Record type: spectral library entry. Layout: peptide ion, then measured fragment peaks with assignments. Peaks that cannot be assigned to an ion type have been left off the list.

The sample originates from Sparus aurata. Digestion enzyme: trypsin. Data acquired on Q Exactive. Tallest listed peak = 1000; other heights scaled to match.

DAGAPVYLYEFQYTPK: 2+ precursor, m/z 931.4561
136.076  227 "immonium Y"; 159.076  188 "a2"; 169.134  559 "PV-CO internal"
187.071  346 "b2"; 197.129  514 "PV internal"; 226.156  139 "y2-H2O"
244.093  1000 "b3"; 244.165  301 "y2"; 263.139  135 "VY internal"
315.130  157 "b4"; 345.213  268 "y3"; 360.192  291 "PVY internal"
636.338  194 "y5"; 1057.488  231 "y8-H2O"; 1075.508  450 "y8"
1188.594  281 "y9"; 1189.601  287 "y9 isotope"; 1351.655  450 "y10"
Probability correct: 99%